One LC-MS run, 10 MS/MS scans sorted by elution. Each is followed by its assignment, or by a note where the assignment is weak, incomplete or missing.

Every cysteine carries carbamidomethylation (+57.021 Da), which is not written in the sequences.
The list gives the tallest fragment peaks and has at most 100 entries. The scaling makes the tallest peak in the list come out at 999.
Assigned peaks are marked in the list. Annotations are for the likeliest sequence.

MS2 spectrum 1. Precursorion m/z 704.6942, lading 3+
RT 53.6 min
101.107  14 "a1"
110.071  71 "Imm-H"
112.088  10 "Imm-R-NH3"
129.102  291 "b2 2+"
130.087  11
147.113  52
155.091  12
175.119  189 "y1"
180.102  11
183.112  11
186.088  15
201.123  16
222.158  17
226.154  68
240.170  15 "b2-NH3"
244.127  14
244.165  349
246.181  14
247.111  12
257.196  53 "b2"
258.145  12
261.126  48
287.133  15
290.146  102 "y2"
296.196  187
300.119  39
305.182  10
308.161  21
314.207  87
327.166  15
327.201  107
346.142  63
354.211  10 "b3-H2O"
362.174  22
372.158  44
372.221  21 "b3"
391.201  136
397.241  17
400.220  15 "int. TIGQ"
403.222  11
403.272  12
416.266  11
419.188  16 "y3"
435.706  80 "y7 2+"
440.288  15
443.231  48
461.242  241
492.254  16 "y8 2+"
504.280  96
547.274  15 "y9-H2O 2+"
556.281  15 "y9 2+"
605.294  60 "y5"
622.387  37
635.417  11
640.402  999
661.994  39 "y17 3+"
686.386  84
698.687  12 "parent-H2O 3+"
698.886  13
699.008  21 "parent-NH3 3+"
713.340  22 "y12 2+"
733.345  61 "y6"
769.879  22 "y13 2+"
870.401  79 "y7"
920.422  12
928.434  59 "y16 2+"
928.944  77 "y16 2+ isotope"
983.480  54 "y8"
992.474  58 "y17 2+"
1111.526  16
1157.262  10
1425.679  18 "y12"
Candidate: KKDTTIGQEQLHQSVEDR
How sure: 99%
Also possible: none
Monoisotopic mass: 2111.0607 Da; Bonds covered: 13 of 17

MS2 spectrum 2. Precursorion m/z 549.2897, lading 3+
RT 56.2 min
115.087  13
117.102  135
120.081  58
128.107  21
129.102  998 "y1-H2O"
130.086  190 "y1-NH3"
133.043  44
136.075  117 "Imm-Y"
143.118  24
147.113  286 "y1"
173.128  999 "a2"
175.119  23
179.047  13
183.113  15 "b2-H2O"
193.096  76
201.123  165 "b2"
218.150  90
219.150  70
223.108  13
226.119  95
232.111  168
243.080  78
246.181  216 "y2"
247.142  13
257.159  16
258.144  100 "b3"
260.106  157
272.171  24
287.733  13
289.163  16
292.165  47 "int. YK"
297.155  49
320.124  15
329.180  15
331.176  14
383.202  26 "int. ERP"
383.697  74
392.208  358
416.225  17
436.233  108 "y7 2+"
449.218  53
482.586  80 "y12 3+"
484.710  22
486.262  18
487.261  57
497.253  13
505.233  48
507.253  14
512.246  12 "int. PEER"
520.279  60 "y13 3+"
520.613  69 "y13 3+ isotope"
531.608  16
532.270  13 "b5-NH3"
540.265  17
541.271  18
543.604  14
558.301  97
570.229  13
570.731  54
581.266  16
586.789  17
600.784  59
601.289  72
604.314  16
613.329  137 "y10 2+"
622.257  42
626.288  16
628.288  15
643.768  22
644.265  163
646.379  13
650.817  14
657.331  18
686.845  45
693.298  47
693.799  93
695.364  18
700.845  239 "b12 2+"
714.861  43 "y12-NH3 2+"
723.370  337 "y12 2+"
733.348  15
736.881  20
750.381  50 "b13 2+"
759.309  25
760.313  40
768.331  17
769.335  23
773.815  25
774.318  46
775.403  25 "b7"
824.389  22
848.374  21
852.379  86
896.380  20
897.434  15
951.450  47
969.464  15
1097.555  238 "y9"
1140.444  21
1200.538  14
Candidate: SLGYKPEERPNEVK
How sure: 99%
Also possible: none
Monoisotopic mass: 1644.8471 Da; Bonds covered: 8 of 13

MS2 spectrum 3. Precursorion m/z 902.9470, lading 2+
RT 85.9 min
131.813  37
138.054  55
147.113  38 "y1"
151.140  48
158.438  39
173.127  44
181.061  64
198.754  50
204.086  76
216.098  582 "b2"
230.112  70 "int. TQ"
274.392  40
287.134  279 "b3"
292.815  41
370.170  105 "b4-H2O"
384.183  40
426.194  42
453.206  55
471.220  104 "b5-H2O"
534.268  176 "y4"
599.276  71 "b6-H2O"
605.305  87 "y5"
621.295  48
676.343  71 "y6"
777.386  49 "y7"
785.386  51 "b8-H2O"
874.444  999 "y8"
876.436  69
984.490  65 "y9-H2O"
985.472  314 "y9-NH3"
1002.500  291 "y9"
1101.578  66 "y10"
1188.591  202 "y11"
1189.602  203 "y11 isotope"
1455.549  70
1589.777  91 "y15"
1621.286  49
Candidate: SQATTQSVQPTAACNIK
How sure: 99%
Also possible: none
Monoisotopic mass: 1803.8785 Da; Bonds covered: 11 of 16

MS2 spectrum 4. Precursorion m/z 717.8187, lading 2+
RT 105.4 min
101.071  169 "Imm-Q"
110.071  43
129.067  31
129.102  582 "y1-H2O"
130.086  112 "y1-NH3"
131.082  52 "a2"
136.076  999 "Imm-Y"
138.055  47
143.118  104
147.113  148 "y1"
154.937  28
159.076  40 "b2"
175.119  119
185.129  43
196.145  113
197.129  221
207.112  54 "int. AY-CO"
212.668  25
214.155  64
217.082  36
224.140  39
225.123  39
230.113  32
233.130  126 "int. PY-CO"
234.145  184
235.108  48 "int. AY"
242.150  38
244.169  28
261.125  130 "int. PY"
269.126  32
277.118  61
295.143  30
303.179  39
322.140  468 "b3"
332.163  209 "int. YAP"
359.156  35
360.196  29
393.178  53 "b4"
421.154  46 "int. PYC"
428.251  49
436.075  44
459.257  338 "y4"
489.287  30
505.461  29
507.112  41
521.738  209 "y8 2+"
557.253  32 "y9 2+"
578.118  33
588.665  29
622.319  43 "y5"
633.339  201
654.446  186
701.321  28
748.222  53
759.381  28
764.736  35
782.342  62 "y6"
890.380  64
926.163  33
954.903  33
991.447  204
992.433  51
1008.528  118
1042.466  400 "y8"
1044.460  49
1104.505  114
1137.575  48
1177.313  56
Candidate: SAYAPYCYPSQK
How sure: 99%
Also possible: none
Monoisotopic mass: 1433.6286 Da; Bonds covered: 7 of 11

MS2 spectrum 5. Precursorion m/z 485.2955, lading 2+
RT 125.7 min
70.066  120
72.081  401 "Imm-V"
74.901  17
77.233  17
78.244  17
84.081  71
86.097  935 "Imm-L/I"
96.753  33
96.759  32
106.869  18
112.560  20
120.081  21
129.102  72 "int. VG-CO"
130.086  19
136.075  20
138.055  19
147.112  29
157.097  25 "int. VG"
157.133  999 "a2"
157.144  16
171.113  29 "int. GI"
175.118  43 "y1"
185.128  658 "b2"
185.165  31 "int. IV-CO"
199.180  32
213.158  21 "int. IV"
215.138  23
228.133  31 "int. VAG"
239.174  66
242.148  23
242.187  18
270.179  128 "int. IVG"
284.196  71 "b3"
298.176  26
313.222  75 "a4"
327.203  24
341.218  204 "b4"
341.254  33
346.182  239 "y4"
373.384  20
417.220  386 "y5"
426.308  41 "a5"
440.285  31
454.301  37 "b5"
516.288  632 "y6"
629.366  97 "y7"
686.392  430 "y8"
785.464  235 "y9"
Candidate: AIVGIVAGGGR
How sure: 99%
Also possible: none
Monoisotopic mass: 968.5767 Da; Bonds covered: 7 of 10

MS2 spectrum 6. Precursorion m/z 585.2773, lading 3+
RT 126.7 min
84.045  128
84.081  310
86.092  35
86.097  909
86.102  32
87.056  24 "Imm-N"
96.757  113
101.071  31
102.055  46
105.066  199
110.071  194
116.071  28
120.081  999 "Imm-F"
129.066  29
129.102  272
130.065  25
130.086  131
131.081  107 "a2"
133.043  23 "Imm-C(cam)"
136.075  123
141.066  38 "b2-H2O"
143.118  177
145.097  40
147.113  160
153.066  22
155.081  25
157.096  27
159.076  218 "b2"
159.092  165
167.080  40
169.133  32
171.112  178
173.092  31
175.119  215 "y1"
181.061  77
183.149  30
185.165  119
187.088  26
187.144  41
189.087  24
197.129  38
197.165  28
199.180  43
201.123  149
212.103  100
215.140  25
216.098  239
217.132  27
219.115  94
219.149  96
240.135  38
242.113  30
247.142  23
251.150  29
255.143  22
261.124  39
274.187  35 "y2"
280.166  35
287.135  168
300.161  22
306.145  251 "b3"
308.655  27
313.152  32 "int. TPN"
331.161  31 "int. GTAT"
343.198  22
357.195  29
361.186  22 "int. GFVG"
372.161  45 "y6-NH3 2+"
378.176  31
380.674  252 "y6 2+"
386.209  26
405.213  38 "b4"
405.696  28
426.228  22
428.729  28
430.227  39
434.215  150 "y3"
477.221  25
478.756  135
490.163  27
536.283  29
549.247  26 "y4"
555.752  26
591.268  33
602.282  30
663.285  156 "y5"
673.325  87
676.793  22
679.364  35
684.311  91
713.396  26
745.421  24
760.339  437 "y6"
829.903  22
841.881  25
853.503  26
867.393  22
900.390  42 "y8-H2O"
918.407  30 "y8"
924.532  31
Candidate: TGFVGTATTGTPNDCVR
How sure: 99%
Also possible: none
Monoisotopic mass: 1752.8101 Da; Bonds covered: 10 of 16

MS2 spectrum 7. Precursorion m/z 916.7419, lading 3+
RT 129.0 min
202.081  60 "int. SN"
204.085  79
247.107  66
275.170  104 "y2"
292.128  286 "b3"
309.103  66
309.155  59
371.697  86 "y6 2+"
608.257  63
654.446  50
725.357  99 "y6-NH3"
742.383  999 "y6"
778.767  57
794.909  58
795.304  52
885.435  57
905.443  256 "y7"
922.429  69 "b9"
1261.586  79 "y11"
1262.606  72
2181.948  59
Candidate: AGYQSTSNIADESYGGNQYPNQQQK
How sure: 90%
Also possible: none
Monoisotopic mass: 2747.2059 Da; Bonds covered: 6 of 24

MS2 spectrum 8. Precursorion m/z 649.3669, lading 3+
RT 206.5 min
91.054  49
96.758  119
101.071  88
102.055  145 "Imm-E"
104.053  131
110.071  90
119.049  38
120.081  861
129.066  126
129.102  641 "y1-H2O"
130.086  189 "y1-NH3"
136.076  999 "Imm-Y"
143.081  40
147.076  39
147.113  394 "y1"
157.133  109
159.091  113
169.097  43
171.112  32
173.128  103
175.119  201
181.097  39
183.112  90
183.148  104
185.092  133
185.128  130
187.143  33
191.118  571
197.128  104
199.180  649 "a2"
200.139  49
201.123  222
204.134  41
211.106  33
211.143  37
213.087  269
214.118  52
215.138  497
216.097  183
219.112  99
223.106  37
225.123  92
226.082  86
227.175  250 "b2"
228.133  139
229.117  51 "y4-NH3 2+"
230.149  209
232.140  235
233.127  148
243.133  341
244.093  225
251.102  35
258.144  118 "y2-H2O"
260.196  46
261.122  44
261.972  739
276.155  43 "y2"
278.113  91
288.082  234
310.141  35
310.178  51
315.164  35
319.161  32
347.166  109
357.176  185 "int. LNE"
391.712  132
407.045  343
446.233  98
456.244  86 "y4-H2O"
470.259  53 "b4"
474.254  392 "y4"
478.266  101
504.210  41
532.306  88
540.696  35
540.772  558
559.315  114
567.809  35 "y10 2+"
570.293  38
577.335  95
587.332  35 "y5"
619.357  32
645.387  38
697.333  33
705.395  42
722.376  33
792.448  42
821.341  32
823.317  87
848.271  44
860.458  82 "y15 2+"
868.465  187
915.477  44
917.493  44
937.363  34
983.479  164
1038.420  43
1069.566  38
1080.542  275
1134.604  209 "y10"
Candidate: ILNEITKPISYSIPTEK
How sure: 90%
Also possible: none
Monoisotopic mass: 1945.0772 Da; Bonds covered: 7 of 16
Another precursor seems to contribute: AFPDYQVSMIK/2 at m/z 649.83, with 219.112 (b2); 260.196 (y2); 478.266 (y4); 577.335 (y5); 705.395 (y6); 983.479 (y8); 1080.542 (y9)

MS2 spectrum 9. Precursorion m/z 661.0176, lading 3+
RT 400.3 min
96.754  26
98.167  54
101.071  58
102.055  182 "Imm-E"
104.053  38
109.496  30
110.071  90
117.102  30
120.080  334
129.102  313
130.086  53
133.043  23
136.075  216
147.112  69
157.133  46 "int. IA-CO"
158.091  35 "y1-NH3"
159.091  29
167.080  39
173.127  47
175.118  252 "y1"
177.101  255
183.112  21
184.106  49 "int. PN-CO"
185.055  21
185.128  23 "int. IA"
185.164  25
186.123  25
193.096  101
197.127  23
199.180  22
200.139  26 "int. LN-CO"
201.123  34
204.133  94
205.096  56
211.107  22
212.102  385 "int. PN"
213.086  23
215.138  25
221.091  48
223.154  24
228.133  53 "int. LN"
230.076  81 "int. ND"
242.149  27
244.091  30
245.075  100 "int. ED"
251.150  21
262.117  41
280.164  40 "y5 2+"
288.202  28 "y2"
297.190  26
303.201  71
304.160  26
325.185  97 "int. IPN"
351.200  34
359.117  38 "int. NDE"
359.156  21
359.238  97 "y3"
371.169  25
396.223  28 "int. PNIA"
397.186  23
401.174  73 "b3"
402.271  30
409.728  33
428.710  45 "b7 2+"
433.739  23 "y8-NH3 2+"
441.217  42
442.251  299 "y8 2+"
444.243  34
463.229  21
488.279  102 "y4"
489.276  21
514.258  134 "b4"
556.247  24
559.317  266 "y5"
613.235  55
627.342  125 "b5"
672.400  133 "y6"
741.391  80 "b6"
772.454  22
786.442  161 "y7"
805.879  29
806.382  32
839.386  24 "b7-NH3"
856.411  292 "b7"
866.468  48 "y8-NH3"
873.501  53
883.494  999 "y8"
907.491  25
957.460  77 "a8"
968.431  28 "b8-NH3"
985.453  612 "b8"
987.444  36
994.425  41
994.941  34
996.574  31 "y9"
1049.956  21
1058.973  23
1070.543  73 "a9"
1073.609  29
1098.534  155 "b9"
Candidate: REDLLNDEIPNIAEALR
How sure: 99%
Also possible: none
Monoisotopic mass: 1980.0276 Da; Bonds covered: 14 of 16

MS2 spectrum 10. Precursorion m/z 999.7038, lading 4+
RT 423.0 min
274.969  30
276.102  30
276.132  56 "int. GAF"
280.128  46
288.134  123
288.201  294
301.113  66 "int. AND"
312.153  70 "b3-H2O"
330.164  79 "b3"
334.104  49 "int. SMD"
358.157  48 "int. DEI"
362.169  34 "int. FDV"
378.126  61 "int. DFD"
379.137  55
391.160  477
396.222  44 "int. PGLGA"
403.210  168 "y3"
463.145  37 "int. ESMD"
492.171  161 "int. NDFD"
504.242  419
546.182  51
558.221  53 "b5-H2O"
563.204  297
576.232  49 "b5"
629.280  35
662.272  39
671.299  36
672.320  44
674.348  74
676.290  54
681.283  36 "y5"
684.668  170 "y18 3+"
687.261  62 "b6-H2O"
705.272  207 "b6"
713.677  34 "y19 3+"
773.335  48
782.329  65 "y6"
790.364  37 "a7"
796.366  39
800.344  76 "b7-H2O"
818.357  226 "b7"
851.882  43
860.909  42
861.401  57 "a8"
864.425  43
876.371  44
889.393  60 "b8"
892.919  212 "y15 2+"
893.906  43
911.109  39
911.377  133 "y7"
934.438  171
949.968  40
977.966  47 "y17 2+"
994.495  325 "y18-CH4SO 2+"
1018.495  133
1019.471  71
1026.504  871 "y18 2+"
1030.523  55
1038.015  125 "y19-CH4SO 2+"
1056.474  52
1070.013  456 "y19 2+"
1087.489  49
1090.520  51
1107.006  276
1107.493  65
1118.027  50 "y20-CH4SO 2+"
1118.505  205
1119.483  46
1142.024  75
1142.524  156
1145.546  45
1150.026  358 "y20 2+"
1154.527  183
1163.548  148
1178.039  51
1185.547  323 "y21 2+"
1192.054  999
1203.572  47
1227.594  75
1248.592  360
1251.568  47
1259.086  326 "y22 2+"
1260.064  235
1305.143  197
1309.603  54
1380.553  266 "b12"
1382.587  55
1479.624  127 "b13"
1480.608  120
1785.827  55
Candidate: LESMDEIANDFDVFACSPGLGAFELLKDETM[Oxidation]MPMR
How sure: 50%
Also possible: LESMDEIANDFDVFACSPGLGAFELLKDETMM[Oxidation]PMR (50%)

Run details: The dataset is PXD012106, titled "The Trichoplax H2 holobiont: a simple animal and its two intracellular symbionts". Derived from Trichoplax sp. H2. Recorded for this sample: material: whole animals. The protein sample was treated with trypsin for digestion. Instrument: Q Exactive (fragmentation by HCD).